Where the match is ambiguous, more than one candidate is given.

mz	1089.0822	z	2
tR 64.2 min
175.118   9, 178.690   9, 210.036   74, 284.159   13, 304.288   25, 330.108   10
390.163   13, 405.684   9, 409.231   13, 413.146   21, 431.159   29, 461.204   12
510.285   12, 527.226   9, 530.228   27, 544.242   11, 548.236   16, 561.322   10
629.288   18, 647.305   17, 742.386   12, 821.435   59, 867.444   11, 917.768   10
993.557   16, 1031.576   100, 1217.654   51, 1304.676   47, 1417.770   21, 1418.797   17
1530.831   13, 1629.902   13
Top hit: DMTTVVLLSWPLPYEATLK, probable, 90%
PTMs: none
Formula: C102H161N21O29S
Share of listed intensity explained: 64%
Protein match: Putative 26s proteasome subunit p55 (TGGT1_261210, A0A125YZG8)
Residues: 333-351
Organism: Toxoplasma gondii
Order not fixed by the main ion series: D1-V5, P11-L12, P13-Y14, E15-K19
Peak annotations:
| m/z | ion |
|---|---|
| 561.322 | y5 |
| 821.435 | y7 |
| 1031.576 | y9 |
| 1217.654 | y10 |
| 1304.676 | y11 |
| 1417.770 | y12 |
| 1530.831 | y13 |
| 1629.902 | y14 |
| 548.236 | b5 |
| 647.305 | b6 |
| 330.108 | b3-H2O |
| 431.159 | b4-H2O |
| 530.228 | b5-H2O |
| 629.288 | b6-H2O |
| 742.386 | b7-H2O |
| 390.163 | int. PYE |
| 461.204 | int. PYEA |

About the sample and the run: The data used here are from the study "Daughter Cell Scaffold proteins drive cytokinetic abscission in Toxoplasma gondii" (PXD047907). Species: Toxoplasma gondii GT1. Experimental condition: material: tachyzoites. The enzyme used for digestion was trypsin. Instrument = Q Exactive.